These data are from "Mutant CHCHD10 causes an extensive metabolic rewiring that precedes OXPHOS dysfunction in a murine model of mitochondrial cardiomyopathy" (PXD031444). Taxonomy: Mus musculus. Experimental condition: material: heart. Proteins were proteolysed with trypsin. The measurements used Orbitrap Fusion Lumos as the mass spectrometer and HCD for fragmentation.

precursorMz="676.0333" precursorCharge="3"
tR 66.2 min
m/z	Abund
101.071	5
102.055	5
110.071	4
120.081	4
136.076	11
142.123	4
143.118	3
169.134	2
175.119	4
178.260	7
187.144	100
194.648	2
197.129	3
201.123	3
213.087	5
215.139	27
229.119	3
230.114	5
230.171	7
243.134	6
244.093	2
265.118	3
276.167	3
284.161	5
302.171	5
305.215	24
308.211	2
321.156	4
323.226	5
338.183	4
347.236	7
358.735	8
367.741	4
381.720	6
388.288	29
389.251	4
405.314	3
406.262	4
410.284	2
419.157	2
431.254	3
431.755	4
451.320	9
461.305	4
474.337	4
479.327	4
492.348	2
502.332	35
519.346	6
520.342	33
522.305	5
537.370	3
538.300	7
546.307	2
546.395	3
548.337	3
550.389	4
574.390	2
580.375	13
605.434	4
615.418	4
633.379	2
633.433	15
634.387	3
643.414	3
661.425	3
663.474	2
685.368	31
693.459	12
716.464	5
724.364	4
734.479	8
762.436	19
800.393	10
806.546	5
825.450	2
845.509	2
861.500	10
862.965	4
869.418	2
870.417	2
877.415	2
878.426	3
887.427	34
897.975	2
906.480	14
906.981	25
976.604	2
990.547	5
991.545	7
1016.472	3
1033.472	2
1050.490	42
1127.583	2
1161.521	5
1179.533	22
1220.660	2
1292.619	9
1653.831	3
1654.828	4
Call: TISK[TMTpro]LEYSDFSIRY
Conf.: 99%
Modifications: a TMTpro tag on K4
Formula: C87[13C]7H145N19[15N]2O28
Precursor error: +1.8 ppm
Intensity explained: 62%
Bond coverage: 10 of 13
Taxon: Mus musculus
Measured neutral mass: 2025.078 Da
Stretches of unproven order: T1-I2, S11-I12, R13-Y14
Peak labels: y2+ = 338.183 | y4+ = 538.300 | y5+ = 685.368 | y6+ = 800.393 | y7+ = 887.427 | y8+ = 1050.490 | y9+ = 1179.533 | y10+ = 1292.619 | y11++ = 862.965 | y12++ = 906.480 | b2+ = 215.139 | b3+ = 302.171 | b4+ = 734.479 | b4++ = 367.741 | b6+ = 976.604 | y2-NH3+ = 321.156 | y7-H2O+ = 869.418 | y8-NH3+ = 1033.472 | y9-H2O+ = 1161.521 | b2-H2O+ = 197.129 | b3-H2O+ = 284.161 | b4-H2O+ = 716.464 | b4-H2O++ = 358.735 | a2+ = 187.144 | int IS = 201.123 | int LE = 243.134 | int SK[TMTpro]-CO = 492.348 | int SK[TMTpro]-H2O = 502.332 | int SK[TMTpro] = 520.342 | int K[TMTpro]L = 546.395 | imm. E = 102.055 | imm. F = 120.081 | imm. Y = 136.076 | cleaved tag = 305.215 | y7-H2O+ 13C = 870.417 | y12++ 13C = 906.981